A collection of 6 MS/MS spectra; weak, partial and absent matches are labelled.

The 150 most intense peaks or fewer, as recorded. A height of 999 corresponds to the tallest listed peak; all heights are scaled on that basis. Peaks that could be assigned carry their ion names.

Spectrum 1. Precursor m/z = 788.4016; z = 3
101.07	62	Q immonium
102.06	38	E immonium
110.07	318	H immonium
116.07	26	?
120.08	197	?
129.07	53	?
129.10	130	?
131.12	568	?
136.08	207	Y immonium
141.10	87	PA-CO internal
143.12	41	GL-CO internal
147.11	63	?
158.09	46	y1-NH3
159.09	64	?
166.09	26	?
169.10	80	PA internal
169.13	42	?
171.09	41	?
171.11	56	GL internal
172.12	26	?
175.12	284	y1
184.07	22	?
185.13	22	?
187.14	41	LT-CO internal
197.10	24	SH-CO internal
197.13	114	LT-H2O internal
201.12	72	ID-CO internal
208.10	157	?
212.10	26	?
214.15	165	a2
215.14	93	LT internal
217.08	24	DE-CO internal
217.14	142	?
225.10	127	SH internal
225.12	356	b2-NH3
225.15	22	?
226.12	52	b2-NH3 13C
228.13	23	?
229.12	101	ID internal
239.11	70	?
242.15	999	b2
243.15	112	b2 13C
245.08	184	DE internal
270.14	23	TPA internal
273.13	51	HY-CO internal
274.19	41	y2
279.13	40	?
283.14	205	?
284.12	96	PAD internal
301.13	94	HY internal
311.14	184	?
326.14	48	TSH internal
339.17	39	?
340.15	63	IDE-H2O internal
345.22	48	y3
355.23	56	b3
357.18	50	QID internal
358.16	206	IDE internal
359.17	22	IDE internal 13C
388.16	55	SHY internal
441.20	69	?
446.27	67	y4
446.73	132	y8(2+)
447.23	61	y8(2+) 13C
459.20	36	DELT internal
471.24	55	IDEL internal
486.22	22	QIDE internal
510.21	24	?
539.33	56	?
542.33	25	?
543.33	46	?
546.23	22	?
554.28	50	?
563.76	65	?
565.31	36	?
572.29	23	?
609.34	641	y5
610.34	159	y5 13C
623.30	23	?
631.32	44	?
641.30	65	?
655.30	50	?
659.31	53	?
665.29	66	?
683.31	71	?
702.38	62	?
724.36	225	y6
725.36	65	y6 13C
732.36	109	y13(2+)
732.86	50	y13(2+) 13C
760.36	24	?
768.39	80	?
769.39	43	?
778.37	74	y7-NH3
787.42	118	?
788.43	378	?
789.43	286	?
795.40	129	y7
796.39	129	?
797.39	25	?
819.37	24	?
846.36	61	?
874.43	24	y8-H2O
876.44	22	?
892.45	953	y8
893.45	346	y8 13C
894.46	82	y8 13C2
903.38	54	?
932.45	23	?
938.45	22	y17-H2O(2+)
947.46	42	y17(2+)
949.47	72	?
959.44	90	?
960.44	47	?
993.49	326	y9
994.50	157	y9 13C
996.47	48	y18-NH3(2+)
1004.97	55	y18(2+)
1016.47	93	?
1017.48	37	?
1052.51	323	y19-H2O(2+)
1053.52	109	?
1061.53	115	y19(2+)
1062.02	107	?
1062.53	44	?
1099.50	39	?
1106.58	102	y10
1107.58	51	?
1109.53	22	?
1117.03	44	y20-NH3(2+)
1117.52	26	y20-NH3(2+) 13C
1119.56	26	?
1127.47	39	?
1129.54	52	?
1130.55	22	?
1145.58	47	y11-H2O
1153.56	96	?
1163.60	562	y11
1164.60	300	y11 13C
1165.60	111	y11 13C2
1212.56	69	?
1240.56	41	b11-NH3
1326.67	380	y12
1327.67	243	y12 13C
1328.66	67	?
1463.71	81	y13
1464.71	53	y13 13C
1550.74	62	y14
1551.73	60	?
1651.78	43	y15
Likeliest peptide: IQIDELTSHYGLTPADYTAVR
Confidence: very strong
Precursor error: +1.0 ppm
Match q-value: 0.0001

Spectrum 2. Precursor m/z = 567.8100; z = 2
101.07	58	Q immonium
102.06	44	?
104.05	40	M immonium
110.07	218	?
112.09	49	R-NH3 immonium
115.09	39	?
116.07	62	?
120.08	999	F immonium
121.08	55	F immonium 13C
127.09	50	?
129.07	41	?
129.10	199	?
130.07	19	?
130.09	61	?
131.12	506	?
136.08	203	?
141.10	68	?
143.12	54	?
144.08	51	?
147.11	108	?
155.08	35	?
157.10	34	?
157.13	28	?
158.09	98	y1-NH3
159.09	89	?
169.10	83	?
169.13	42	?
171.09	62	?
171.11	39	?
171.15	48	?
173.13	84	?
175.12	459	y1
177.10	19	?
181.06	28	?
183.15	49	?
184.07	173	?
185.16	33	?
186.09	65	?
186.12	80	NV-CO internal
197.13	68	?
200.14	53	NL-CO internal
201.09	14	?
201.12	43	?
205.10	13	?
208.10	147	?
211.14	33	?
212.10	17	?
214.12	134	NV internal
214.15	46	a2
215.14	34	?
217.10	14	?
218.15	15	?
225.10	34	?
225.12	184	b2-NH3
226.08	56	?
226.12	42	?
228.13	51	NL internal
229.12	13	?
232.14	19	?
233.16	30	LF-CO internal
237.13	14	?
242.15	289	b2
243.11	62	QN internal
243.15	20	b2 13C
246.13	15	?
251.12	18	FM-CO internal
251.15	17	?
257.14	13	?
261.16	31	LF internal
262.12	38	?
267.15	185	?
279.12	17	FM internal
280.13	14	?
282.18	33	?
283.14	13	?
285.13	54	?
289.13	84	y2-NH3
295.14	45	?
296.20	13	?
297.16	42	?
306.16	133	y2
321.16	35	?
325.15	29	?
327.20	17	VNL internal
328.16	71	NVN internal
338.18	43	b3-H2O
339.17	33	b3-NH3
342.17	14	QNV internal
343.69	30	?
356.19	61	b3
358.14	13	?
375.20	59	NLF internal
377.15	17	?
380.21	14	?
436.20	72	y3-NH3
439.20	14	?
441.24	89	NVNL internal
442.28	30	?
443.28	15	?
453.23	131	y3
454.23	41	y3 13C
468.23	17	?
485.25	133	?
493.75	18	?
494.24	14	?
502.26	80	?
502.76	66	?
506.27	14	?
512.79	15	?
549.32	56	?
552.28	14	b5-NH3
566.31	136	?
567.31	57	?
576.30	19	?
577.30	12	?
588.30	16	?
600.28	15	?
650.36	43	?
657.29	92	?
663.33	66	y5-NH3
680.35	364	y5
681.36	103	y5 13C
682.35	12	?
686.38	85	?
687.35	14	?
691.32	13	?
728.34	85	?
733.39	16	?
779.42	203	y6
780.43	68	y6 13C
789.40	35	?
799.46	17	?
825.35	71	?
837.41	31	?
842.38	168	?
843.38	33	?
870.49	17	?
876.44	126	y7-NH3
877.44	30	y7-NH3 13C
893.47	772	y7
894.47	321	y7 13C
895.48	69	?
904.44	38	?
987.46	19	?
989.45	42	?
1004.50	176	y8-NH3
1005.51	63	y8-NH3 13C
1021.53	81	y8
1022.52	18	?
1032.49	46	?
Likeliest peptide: LQNVNLFMR
Confidence: very strong
Precursor error: +3.4 ppm
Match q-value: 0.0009

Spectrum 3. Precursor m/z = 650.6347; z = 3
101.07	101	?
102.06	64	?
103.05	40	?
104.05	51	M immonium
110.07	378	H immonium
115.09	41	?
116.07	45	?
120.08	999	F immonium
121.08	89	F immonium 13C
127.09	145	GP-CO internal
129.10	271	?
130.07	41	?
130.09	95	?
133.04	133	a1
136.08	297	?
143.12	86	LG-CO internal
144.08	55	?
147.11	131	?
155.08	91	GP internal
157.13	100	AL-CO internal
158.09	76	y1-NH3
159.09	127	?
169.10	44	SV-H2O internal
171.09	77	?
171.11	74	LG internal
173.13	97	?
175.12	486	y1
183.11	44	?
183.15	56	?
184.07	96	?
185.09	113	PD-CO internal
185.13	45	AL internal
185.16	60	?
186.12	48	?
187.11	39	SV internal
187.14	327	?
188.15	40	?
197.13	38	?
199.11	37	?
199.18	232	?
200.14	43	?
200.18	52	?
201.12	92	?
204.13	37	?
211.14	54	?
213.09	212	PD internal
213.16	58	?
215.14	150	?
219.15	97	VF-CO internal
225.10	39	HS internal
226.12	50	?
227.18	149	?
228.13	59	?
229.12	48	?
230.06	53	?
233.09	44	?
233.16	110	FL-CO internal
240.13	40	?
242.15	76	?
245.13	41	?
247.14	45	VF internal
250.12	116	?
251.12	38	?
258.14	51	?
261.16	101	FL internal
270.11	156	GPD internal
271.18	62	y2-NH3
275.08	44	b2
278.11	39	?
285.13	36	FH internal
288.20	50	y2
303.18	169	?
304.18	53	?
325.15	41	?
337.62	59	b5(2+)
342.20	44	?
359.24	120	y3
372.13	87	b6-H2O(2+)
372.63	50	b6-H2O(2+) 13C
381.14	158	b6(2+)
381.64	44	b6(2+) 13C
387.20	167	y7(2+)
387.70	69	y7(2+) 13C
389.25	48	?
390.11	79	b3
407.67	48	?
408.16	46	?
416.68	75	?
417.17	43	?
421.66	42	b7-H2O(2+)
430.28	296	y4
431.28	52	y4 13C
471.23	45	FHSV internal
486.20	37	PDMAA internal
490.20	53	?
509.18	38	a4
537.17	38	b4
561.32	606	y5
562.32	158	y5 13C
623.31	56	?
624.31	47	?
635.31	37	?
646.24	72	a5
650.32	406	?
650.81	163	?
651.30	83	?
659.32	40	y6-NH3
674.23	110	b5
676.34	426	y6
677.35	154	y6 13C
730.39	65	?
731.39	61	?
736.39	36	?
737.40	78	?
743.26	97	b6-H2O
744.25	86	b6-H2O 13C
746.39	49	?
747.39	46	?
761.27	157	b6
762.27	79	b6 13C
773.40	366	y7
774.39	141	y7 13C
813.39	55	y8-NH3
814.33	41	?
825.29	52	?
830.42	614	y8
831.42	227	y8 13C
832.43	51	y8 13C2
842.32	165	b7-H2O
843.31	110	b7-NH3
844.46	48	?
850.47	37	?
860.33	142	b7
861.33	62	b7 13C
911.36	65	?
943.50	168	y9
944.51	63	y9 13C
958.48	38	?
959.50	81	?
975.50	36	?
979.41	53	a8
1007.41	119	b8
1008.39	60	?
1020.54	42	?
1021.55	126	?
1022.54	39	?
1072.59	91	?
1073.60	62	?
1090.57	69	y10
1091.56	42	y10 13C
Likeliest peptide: C(+57.02)NDFHSVFLGPDMAALR
Confidence: very strong
Precursor error: -5.2 ppm
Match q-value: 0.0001

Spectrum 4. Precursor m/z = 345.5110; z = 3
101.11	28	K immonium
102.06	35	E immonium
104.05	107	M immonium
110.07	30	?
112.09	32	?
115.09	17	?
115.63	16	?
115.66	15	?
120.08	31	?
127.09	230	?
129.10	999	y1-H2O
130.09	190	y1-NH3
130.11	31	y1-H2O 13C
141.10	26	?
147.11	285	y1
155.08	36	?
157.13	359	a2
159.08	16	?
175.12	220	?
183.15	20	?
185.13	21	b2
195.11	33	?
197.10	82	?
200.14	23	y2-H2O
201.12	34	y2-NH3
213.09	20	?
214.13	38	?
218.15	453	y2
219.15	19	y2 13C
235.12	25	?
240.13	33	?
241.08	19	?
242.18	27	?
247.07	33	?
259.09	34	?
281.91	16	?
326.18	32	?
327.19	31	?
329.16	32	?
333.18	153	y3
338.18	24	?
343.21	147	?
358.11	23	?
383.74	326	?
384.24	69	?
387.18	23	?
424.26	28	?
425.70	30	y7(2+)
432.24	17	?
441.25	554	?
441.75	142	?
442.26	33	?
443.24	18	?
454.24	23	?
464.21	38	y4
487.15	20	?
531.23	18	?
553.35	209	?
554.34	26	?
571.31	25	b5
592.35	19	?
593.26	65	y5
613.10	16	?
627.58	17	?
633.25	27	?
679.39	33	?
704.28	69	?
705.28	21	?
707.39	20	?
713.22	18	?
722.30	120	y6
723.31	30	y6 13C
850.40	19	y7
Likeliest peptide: AIKEEMDAK
Confidence: very strong
Precursor error: -0.2 ppm
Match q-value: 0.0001

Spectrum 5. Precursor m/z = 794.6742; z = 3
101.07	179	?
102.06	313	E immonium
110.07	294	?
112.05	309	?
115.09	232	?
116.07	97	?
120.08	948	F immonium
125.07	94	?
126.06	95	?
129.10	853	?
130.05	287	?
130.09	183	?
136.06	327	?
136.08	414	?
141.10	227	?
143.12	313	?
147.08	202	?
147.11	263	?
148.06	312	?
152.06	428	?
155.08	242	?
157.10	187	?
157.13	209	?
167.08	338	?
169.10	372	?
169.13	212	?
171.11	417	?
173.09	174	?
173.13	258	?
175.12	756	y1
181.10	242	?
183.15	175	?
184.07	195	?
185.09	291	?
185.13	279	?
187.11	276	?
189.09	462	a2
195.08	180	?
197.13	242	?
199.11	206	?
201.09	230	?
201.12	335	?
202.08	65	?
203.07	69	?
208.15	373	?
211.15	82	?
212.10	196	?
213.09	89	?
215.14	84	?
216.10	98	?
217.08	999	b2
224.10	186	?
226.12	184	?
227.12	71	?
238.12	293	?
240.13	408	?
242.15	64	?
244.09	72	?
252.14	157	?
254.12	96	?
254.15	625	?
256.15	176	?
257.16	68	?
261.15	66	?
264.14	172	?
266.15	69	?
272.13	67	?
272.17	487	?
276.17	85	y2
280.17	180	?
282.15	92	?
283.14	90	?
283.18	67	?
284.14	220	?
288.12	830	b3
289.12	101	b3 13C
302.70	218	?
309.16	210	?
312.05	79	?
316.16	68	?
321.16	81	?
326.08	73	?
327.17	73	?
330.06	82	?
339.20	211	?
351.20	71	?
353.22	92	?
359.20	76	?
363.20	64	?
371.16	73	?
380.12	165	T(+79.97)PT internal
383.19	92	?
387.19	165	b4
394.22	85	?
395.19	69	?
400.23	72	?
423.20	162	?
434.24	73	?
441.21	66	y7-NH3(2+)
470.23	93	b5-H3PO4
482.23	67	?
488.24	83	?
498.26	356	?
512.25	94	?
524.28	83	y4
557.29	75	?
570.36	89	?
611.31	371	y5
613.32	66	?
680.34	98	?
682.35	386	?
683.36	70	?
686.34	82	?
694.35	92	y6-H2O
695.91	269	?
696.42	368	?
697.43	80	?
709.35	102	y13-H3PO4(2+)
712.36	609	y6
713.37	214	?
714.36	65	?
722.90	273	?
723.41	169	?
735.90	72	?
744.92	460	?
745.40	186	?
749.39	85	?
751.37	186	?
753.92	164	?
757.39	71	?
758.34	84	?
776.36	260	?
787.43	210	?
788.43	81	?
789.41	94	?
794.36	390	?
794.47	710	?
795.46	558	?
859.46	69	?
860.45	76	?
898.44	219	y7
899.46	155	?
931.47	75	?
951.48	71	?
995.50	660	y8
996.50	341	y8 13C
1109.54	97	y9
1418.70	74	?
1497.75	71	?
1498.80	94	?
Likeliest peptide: SEAVT(+79.97)PTTPAS(+79.97)ANPWTSFTTR
Confidence: weak
Close rivals: SEAVTPTT(+79.97)PAS(+79.97)ANPWTSFTTR (very weak); SEAVT(+79.97)PTT(+79.97)PASANPWTSFTTR (very weak); SEAVTPT(+79.97)TPAS(+79.97)ANPWTSFTTR (very weak)

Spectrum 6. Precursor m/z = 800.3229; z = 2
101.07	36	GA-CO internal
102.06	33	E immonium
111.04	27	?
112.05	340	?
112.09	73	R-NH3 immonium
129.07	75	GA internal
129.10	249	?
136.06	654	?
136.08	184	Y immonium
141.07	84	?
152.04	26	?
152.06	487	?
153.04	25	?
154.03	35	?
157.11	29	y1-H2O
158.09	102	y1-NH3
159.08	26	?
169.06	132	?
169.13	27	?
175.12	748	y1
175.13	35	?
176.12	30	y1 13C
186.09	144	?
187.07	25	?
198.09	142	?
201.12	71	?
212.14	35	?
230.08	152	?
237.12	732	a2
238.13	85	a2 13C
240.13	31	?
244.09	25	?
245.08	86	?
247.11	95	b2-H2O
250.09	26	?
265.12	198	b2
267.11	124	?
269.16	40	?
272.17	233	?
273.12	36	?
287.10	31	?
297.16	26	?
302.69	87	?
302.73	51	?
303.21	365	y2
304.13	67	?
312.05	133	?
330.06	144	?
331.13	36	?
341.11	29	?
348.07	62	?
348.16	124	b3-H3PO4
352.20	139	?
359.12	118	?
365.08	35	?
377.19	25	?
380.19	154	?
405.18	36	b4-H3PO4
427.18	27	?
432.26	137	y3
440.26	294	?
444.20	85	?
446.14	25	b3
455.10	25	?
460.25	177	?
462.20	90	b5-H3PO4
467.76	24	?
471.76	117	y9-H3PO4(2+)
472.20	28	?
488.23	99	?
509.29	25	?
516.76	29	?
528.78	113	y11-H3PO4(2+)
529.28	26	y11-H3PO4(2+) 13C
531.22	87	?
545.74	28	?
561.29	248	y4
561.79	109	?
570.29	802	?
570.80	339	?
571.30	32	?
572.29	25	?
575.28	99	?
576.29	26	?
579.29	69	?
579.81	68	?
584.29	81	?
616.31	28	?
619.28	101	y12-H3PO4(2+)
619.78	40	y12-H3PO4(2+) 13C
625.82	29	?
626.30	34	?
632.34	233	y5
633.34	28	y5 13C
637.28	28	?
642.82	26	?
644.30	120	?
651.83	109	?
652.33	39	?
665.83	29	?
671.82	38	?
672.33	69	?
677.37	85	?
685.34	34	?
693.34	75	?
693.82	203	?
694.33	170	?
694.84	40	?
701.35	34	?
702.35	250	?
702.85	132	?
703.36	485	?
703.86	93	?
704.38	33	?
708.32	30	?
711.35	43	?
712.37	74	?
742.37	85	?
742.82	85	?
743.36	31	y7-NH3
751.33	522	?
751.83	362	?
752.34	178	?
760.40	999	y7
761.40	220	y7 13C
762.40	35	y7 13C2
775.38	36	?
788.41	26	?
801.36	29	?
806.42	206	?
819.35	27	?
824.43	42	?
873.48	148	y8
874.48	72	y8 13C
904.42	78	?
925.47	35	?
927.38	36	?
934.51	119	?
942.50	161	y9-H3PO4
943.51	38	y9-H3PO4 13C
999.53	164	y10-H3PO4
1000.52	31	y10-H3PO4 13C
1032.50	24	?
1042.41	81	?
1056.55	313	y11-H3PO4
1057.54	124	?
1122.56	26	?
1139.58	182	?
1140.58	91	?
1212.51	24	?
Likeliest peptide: TYT(+79.97)GGS(+79.97)IGAAEEKR
Confidence: very strong
Precursor error: -4.1 ppm
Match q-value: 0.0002

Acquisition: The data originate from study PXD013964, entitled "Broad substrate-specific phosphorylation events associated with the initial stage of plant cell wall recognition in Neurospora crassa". Sample organism: Neurospora crassa. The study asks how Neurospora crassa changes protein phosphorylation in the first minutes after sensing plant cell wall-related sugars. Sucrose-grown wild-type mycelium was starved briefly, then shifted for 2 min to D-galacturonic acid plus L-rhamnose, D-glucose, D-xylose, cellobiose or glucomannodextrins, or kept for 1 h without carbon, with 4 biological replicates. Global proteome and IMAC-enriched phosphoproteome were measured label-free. The proteins underwent trypsin digestion. The data come from Q Exactive.